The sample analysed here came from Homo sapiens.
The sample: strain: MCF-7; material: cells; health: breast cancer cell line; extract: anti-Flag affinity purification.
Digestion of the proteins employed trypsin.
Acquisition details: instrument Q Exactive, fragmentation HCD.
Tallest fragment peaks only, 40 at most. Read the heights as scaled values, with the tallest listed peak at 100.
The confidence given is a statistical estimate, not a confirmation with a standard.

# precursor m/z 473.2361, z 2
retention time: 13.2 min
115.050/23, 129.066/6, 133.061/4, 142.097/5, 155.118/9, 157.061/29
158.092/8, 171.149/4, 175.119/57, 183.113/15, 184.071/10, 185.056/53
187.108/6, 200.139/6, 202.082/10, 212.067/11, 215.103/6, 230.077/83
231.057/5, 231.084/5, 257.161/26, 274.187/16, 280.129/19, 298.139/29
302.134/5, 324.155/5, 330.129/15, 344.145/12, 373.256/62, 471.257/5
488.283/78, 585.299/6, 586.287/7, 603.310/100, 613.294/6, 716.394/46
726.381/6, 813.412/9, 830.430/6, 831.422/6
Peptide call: NN(deam)IDDVVR
How sure: 70%
Other contenders: N(deam)NIDDVVR 30%
Protein: Phosphatidylinositol 3,4,5-trisphosphate 3-phosphatase and dual-specificity protein phosphatase PTEN (PTEN, P60484); Residues: 48-55; Organism: Homo sapiens; Measured neutral mass: 944.458 Da
Matched peaks, assuming the first: 158.092: y1-NH3, 175.119: y1, 187.108: internal DV-CO, 202.082: a2, 212.067: b2-H2O, 215.103: internal DV, 230.077: b2, 257.161: y2-NH3, 274.187: y2, 330.129: internal DDV, 344.145: internal N(deam)ID, 373.256: y3, 471.257: y4-NH3, 488.283: y4, 585.299: y5-H2O, 586.287: y5-NH3, 603.310: y5, 716.394: y6, 813.412: y7-H2O, 831.422: y7